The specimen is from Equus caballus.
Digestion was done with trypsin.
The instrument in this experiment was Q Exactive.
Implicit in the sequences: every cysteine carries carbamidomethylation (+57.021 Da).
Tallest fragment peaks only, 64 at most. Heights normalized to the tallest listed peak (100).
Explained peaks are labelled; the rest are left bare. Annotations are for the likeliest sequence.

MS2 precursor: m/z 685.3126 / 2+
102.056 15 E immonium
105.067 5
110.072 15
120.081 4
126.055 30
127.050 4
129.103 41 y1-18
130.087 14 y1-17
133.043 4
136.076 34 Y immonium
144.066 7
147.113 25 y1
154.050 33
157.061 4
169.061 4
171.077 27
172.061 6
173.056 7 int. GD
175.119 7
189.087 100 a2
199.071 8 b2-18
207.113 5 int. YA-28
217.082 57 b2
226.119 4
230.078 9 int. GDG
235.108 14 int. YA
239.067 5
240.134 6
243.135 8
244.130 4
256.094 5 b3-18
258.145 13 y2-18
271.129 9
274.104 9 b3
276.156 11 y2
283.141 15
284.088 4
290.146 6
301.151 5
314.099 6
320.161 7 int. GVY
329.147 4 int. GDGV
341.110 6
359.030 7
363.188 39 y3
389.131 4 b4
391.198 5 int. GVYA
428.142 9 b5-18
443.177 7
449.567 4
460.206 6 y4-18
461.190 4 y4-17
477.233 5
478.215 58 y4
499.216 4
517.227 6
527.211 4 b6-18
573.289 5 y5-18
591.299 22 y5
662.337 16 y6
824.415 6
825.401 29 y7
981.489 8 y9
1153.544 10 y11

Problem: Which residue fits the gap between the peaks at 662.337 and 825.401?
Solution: The residue mass of tyrosine (Y) is 163.063, which matches the gap of 163.064.

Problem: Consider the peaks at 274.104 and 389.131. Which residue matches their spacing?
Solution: A gap of 115.027 fits aspartate (D), residue mass 115.027.

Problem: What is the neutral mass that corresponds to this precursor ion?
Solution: The neutral mass is 1368.611 Da, from (m/z − 1.00728) × 2.

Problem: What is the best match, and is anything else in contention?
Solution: SEGDGVYALN(deam)SEK (0.99)

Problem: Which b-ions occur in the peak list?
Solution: b2, b3 and b4.

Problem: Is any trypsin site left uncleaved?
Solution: It has none.